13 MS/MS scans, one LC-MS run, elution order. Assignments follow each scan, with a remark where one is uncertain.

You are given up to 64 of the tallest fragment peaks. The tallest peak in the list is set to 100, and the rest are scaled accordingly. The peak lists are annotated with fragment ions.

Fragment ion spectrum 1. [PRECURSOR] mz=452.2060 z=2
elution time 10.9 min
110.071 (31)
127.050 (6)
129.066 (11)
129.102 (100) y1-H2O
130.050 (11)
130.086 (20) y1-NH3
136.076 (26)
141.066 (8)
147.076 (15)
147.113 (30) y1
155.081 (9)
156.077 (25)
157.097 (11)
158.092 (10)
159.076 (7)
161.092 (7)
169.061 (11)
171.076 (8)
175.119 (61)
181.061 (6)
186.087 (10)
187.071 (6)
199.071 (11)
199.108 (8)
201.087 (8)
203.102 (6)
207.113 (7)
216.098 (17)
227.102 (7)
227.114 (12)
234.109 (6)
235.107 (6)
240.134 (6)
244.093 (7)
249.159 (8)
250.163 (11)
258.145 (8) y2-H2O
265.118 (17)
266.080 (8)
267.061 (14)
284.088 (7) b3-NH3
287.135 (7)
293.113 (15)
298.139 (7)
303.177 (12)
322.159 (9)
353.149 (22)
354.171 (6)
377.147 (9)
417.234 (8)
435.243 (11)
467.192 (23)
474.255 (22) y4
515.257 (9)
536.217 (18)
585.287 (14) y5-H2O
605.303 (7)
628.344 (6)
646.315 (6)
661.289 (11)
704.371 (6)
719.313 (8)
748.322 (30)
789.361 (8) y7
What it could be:
1. NGEEPTEK: leaning

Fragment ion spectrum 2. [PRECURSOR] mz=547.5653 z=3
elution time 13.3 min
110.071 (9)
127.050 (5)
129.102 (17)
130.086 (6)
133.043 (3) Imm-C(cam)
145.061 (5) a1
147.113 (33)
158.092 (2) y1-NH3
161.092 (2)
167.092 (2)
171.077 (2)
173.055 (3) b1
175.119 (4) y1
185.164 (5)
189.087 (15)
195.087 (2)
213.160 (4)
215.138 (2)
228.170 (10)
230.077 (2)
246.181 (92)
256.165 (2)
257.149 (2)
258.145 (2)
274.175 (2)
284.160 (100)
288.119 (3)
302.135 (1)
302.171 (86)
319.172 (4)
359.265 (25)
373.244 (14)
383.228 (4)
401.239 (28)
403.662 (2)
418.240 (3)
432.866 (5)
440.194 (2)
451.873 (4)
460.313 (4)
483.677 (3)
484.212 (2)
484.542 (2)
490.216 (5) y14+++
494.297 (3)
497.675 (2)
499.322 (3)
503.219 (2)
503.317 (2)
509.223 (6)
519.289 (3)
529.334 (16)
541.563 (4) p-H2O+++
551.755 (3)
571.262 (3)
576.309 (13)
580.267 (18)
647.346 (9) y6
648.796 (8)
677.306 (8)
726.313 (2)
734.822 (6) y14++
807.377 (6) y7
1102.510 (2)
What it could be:
1. (cam)-DSLDDSGSC(cam)LSGSQR: doubtful

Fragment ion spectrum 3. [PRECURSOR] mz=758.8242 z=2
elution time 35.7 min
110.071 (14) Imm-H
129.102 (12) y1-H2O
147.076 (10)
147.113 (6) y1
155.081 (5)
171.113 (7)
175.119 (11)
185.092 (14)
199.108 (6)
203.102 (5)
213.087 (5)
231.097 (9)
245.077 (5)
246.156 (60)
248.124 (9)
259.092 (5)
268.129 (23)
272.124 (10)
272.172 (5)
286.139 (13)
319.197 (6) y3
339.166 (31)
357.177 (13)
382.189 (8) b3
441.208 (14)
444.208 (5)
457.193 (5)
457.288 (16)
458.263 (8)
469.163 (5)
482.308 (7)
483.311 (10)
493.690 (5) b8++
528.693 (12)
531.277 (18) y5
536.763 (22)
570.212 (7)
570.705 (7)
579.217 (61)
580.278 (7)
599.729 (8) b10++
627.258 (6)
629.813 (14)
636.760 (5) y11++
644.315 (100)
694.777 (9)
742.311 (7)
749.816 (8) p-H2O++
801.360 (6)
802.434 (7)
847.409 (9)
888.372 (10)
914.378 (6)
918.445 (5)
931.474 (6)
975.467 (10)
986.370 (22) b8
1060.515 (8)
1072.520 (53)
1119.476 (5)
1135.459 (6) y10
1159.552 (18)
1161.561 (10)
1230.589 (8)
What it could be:
1. LMHPQPEDPDTAK, carrying a calcium ion in place of two protons (+37.947 Da) at an undetermined site: tentative

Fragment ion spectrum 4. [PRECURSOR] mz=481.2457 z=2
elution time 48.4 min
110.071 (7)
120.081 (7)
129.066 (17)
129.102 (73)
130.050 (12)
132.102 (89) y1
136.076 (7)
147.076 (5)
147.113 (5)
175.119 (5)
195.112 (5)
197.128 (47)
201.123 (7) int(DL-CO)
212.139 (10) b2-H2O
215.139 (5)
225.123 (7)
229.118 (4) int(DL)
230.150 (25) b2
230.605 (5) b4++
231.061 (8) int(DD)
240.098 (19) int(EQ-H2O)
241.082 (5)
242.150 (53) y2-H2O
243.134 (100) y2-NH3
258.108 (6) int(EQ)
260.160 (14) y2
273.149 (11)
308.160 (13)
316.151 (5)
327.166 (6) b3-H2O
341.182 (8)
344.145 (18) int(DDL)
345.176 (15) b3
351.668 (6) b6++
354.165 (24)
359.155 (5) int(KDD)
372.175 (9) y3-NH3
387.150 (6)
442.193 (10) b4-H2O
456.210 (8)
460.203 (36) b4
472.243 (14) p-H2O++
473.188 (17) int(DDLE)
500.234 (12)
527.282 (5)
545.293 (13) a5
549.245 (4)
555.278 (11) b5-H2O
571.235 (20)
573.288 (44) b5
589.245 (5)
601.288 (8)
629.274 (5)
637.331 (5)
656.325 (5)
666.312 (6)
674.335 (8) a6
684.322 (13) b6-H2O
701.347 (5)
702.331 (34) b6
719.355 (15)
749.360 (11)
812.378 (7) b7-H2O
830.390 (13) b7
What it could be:
1. TKDDLEQL: confident

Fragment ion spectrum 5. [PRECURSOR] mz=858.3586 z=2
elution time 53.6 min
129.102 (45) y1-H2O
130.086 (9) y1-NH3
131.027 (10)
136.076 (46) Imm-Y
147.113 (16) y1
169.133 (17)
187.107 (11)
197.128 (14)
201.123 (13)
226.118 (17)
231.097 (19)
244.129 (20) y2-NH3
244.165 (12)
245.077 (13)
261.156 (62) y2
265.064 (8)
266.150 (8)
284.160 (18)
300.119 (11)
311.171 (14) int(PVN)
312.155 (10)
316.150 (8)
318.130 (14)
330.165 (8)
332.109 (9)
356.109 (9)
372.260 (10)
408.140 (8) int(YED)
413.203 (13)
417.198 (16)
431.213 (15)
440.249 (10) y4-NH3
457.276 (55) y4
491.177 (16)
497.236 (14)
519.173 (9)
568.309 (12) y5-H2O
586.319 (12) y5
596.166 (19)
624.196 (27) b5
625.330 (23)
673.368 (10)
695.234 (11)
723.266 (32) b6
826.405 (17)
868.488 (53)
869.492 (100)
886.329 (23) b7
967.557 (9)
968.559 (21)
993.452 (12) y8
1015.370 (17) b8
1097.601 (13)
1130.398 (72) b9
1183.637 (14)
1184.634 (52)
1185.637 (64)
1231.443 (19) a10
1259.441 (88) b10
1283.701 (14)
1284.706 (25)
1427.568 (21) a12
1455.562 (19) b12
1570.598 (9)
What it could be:
1. M(ox)YSED(-h2o)VYEDEPVNK: tentative
2. M(ox)YSE(-h2o)DVYEDEPVNK: doubtful
3. M(ox)YS(-h2o)EDVYEDEPVNK: doubtful

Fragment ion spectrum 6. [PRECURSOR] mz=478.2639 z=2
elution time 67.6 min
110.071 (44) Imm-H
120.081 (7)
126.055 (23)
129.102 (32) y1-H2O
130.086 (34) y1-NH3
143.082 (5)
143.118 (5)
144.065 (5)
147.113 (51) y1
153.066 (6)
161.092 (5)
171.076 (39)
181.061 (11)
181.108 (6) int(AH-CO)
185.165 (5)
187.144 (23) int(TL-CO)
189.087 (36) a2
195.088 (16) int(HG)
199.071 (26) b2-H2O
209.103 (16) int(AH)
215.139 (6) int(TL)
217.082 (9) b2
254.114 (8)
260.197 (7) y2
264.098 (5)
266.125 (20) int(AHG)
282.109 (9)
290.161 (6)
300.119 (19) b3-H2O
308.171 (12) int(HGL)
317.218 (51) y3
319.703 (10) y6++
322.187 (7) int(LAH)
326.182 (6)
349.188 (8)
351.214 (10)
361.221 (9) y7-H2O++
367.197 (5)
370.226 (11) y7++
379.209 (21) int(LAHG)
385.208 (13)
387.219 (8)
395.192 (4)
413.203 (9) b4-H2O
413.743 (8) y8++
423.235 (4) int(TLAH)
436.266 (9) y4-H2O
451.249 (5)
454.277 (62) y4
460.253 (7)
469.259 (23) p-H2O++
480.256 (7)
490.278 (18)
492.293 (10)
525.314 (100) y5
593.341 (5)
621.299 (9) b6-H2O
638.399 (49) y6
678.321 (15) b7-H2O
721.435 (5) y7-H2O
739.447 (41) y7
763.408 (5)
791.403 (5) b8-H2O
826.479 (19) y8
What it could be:
1. ESTLAHGLK: confident

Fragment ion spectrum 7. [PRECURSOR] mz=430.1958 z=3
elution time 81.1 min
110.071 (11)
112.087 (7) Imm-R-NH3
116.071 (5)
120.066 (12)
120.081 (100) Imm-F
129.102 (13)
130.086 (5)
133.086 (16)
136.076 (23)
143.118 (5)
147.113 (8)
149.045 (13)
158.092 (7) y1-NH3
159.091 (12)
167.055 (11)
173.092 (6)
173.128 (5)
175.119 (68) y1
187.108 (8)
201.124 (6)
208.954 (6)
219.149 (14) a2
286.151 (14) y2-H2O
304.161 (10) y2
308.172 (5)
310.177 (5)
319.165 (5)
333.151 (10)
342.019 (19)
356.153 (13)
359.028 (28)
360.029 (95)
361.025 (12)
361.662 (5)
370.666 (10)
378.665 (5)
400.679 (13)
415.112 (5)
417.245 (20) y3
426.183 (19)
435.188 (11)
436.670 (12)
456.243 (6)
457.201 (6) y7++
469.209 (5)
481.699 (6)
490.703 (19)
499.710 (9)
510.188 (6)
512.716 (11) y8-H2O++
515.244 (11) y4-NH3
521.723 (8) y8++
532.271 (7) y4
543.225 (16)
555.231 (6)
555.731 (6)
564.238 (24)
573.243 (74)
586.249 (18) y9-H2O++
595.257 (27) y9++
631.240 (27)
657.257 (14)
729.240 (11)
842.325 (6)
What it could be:
1. VFEELTDIER and a calcium ion in place of two protons (+37.947 Da), position not fixed by the fragments: fairly confident

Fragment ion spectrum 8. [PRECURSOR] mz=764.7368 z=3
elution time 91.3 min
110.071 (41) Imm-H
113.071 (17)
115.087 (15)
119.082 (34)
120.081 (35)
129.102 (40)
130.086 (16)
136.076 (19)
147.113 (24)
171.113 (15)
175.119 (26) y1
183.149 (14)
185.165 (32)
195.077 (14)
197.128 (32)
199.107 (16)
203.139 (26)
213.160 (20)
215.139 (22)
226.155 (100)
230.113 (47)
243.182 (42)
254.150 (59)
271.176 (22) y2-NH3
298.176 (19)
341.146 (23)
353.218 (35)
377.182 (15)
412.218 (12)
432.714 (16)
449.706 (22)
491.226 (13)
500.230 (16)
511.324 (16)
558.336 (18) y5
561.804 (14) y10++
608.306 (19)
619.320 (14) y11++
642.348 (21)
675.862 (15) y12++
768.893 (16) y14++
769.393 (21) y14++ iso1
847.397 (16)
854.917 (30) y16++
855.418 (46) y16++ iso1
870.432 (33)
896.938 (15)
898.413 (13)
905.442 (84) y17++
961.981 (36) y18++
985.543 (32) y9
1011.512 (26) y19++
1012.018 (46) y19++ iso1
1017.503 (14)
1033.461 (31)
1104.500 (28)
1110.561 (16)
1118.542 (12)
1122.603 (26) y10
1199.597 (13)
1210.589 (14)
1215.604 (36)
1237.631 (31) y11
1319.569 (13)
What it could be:
1. RIVITGDADIDHDQALAQAIR via the M+1 peak: fairly confident

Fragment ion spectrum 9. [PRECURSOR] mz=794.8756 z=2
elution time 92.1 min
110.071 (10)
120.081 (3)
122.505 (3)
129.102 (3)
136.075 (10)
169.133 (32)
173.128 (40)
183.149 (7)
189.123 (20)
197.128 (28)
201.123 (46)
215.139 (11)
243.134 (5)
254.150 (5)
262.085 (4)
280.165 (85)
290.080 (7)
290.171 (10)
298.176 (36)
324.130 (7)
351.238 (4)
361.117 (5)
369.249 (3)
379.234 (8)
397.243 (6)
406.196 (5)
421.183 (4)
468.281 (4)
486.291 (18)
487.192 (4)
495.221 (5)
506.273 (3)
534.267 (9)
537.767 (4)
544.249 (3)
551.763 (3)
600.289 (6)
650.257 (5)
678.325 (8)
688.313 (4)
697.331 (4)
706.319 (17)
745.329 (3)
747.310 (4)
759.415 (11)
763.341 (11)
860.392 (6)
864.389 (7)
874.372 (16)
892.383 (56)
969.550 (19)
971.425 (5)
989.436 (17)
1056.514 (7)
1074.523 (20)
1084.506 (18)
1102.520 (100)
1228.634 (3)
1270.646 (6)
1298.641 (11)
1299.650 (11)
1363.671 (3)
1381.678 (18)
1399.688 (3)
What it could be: no reliable match

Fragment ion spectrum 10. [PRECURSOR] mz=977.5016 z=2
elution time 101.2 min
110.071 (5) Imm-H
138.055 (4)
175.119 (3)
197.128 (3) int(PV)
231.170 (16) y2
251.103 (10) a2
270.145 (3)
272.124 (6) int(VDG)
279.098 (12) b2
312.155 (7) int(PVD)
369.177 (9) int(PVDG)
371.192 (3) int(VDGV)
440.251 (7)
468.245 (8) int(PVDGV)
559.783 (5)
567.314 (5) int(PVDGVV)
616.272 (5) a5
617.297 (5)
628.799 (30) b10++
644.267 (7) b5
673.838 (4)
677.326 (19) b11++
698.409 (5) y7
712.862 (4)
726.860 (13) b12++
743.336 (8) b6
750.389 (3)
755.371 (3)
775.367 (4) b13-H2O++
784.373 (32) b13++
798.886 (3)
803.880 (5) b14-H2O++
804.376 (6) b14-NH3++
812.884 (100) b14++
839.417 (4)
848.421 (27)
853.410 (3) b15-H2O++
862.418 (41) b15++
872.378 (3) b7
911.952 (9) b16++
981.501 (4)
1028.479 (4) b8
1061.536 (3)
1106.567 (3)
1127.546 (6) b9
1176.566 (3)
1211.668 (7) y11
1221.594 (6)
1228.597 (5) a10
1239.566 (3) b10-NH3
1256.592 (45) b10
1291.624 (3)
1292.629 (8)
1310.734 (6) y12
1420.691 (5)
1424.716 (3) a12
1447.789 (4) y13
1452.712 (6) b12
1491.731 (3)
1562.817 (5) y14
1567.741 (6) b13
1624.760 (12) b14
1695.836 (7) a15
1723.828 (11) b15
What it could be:
1. DYIDHVERVEPVDGVVL: confident

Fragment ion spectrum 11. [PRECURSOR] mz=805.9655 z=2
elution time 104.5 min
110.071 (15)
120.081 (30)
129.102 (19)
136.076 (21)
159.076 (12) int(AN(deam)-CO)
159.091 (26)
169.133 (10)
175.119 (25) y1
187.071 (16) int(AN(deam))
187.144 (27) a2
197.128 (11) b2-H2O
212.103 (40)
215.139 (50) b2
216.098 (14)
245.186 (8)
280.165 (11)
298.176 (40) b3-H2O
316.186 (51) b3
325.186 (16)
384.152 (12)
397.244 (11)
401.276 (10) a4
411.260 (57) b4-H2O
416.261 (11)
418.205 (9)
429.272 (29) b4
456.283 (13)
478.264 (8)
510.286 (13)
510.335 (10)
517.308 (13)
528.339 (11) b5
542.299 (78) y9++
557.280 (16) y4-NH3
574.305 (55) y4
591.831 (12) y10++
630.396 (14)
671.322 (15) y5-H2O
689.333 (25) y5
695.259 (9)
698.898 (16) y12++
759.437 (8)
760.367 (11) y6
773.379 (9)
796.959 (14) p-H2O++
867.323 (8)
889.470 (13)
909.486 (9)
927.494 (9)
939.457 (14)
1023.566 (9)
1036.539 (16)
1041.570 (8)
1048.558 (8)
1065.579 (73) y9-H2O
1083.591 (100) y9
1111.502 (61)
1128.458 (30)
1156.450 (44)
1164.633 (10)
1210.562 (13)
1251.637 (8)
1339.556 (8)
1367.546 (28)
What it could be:
1. TLTLVPLLAN(deam)NRER: fairly confident

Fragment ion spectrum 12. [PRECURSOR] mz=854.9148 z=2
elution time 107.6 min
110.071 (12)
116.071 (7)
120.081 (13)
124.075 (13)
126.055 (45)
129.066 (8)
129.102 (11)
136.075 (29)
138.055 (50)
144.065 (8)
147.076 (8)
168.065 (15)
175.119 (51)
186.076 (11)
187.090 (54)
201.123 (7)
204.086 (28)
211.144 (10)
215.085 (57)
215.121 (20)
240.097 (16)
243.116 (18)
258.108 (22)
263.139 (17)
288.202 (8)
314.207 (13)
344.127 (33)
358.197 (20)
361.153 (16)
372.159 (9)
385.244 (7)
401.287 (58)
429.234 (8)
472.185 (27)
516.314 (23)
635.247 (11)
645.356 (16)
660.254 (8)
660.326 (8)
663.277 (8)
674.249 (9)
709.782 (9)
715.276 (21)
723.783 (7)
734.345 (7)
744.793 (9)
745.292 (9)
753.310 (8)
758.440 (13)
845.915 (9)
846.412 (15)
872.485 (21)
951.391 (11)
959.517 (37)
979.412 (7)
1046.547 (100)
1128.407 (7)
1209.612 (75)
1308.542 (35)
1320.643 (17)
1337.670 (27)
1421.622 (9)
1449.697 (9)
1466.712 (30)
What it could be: unidentified

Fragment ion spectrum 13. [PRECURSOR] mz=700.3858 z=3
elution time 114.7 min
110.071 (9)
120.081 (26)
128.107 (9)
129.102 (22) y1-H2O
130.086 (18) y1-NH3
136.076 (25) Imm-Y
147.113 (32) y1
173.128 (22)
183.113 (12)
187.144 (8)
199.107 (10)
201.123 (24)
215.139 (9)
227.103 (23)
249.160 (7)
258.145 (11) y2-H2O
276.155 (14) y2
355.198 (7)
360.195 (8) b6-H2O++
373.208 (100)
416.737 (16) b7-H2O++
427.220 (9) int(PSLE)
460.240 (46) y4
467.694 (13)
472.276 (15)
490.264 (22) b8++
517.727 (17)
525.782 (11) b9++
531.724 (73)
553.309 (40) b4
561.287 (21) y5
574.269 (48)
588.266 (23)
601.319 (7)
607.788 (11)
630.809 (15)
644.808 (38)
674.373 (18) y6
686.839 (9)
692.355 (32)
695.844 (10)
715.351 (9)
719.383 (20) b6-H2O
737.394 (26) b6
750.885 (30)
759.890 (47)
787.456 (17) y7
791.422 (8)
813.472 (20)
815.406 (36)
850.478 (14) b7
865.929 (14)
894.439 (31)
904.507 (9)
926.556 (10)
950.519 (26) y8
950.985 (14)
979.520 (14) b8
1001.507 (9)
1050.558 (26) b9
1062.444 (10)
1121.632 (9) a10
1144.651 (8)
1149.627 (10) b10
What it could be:
1. (cam)-REPLPSLEAVYLITPSEK: tentative
2. RE(cam)PLPSLEAVYLITPSEK: doubtful

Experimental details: Biological source: Bos taurus. Proteolytic enzyme: trypsin. Which instrument and fragmentation? Orbitrap Exploris 480 and HCD.